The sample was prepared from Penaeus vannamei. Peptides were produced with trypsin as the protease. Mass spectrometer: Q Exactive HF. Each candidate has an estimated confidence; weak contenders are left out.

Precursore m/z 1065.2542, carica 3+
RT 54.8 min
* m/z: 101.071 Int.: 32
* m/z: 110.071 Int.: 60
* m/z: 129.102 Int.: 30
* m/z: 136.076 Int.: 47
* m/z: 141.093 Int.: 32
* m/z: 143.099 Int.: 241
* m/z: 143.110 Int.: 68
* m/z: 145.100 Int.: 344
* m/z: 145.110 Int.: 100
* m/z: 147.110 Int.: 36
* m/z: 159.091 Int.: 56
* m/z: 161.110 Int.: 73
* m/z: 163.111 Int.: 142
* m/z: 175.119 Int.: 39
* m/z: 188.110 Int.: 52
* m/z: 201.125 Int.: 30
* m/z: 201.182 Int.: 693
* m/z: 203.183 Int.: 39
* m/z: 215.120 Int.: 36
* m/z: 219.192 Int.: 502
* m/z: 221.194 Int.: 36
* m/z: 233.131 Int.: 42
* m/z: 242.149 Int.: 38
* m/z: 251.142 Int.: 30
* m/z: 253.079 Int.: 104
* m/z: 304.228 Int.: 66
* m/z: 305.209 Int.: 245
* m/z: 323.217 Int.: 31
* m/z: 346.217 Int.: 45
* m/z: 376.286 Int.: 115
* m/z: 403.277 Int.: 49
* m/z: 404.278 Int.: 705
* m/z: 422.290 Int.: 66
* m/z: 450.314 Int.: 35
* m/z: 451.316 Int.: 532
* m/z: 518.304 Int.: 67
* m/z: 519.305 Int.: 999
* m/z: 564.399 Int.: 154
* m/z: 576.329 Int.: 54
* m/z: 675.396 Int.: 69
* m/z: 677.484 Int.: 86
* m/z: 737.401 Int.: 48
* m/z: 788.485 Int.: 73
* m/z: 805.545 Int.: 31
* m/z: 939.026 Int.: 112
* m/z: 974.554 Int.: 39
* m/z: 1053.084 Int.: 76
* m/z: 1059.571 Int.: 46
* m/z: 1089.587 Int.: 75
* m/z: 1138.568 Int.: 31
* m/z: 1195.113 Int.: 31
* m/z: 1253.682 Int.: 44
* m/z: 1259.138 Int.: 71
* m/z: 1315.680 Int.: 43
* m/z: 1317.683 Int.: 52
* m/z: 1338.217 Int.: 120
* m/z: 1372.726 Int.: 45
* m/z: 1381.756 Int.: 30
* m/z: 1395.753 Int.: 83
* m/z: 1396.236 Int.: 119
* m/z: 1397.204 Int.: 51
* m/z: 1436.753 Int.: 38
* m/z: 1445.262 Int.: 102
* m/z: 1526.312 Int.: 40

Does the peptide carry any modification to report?
Yes. On the peptide: an iTRAQ 8-plex tag on the N-terminus, deamidation on N2, carbamidomethylation on C16 and an iTRAQ 8-plex tag on K22.

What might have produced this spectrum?
(itraq8)-VN(deam)GVLWDLDRPLEESC(cam)SLQLLK(itraq8)
Probability correct: 0.99
Close rivals: n/a

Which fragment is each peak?
| m/z | ion |
|---|---|
| 451.316 | y1 +K(itraq8) |
| 564.399 | y2 +L |
| 677.484 | y3 +L |
| 805.545 | y4 +Q |
| 403.277 | y4++ |
| 1381.756 | y9 |
| 939.026 | y13++ |
| 1053.084 | y15++ +LD |
| 1338.217 | y20++ |
| 1395.753 | y21++ +N(deam) |
| 404.278 | b1 +(itraq8)-V |
| 519.305 | b2 +N(deam) |
| 576.329 | b3 +G |
| 675.396 | b4 +V |
| 788.485 | b5 +L |
| 974.554 | b6 +W |
| 1089.587 | b7 +D |
| 1317.683 | b9 +LD |
| 737.401 | b10++ +R |
| 1138.568 | b17++ |
| 1195.113 | b18++ +L |
| 1259.138 | b19++ +Q |
| 1315.680 | b20++ +L |
| 376.286 | a1 |
| 1059.571 | precursor-NH3+++ |
| 242.149 | int LQ |
| 101.071 | immonium Q |
| 159.091 | immonium W |